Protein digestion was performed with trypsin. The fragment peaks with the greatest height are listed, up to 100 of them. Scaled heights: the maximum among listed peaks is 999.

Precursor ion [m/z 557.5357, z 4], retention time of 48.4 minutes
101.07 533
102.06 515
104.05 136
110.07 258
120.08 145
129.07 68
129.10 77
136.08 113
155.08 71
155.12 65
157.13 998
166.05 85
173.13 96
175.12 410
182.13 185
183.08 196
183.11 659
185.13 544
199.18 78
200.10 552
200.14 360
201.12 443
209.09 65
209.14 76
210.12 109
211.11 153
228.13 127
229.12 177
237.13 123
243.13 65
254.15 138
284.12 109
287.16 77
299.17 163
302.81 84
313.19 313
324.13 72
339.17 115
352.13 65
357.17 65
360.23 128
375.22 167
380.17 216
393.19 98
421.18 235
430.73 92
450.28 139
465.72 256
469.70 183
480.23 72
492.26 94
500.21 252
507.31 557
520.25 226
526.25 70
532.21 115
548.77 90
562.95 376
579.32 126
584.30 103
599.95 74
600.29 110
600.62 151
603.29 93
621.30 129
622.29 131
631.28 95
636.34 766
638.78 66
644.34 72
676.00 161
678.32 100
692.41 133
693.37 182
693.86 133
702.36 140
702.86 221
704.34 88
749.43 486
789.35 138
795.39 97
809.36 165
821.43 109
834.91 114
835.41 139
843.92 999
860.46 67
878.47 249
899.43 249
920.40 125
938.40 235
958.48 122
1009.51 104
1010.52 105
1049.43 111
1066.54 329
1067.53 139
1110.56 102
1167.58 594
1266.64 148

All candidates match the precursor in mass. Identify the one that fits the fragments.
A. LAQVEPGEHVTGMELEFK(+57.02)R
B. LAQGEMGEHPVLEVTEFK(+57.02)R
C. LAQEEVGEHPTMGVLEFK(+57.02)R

A. Matched b and y ions: 19 for A, 7 for B and 9 for C.

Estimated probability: 0.90
Interpreted peaks: [(843.92, "y14²⁺"), (157.13, "a2"), (636.34, "y4"), (183.11, "int. VT-H2O"), (1167.58, "y9"), (507.31, "y3"), (200.10, "int. AQ"), (185.13, "b2"), (101.07, "Q immonium"), (102.06, "E immonium"), (749.43, "y5"), (201.12, "int. VT"), (175.12, "y1"), (562.95, "y14³⁺"), (200.14, "int. QV-CO"), (1066.54, "y8"), (313.19, "b3"), (110.07, "H immonium"), (878.47, "y6"), (899.43, "y15-H2O²⁺"), (421.18, "int. PGEH"), (520.25, "int. PGEHV"), (702.86, "y11²⁺ 13C"), (229.12, "int. VE"), (375.22, "y5²⁺"), (299.17, "int. AQV"), (211.11, "int. VE-H2O"), (1266.64, "y10"), (120.08, "F immonium"), (702.36, "y11²⁺"), (835.41, "y14-NH3²⁺"), (254.15, "y3²⁺"), (104.05, "M immonium"), (621.30, "int. PGEHVT"), (360.23, "y2"), (228.13, "int. QV"), (237.13, "int. HV"), (339.17, "int. QVE-H2O"), (834.91, "y14-H2O²⁺"), (284.12, "int. EPG"), (1010.52, "y7 13C"), (1009.51, "y7"), (584.30, "y9²⁺"), (795.39, "y13²⁺"), (173.13, "int. VT-CO"), (430.73, "y6-H2O²⁺"), (209.14, "int. HV-CO"), (324.13, "int. GEH"), (155.08, "int. PG"), (860.46, "y6-H2O"), (357.17, "int. QVE"), (243.13, "int. EL")]